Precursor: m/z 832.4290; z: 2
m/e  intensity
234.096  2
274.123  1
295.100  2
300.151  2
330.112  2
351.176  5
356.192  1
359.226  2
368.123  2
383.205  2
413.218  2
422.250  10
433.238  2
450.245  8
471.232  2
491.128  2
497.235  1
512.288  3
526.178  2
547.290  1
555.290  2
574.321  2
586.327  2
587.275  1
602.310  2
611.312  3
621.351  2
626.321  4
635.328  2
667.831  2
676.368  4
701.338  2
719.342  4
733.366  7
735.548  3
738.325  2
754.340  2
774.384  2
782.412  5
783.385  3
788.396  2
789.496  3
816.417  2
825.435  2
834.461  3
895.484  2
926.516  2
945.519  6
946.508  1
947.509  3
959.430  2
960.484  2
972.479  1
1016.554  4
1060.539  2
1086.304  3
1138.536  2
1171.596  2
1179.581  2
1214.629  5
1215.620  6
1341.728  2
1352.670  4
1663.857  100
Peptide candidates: {"VVGGHPGN[Deamidated]SPWTVSLR": "about even"}
Precursor neutral mass: 1662.843 Da
Peak annotations: b8-18^2+ = 351.176, a5 = 422.250, b5 = 450.245, b6 = 547.290, b12-17^2+ = 587.275, y12-17^2+ = 667.831, b8-18 = 701.338, b8 = 719.342, y14^2+ = 733.366, y15-17^2+ = 774.384, y8 = 945.519, y9 = 1060.539, y11 = 1214.629, prec = 1663.857

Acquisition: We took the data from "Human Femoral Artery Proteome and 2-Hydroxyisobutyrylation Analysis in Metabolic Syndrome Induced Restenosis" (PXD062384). The sample derives from Homo sapiens. The enzyme used for digestion was trypsin. Spectra were acquired on timsTOF Pro. Multiply charged fragments may be listed at their singly charged m/z, since the data were charge-deconvoluted.